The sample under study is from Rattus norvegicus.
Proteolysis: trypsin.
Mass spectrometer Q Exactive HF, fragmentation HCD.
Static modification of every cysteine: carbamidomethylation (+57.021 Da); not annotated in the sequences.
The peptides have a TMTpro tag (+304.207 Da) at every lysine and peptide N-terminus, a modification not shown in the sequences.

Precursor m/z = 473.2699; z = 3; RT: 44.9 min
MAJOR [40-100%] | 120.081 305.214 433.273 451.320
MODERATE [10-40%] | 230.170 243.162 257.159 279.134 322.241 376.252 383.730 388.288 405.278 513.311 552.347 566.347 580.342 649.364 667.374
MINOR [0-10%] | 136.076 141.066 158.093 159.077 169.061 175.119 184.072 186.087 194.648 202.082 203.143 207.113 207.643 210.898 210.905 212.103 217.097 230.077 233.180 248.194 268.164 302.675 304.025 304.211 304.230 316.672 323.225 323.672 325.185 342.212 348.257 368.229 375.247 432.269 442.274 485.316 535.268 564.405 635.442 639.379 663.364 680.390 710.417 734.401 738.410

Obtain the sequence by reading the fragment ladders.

The precursor m/z of 473.2699 at charge 3+ translates to a neutral mass of 1416.788 Da.

y ladder from the C-terminus, baseline water + proton = 19.018:
y1 451.320: +432.302 = K(+304.21)
y2 566.347: +115.027 = D
y3 680.390: +114.043 = N
From the last y ion up to MH+: 737.41 = a gap (residues unknown)

The b series goes from the N-terminus, and its starting value is a proton (1.007):
b1 433.273: +432.266 = Q with the terminal +304.21
b2 580.342: +147.069 = F
b3 667.374: +87.032 = S
b4 738.410: +71.036 = A
Remainder from the last b ion to MH+ minus water: 661.37 = a gap (residues unknown)

The peptide that matches is QFSANDK, with a calculated mass of 1416.786 Da.

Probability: 0.99
Fragment matches:
- Imm-F, 120.081
- int SA-H2O, 141.066
- int AN-CO, 158.093
- int SA, 159.077
- int AN, 186.087
- int ND-CO, 202.082
- int ND, 230.077
- tag ion, 305.214
- a1, 405.278
- b1, 433.273
- y1, 451.320
- a2, 552.347
- y2, 566.347
- b2, 580.342
- a3, 639.379
- b3-H2O, 649.364
- y3-NH3, 663.364
- b3, 667.374
- y3, 680.390
- a4, 710.417
- y4-NH3, 734.401
- b4, 738.410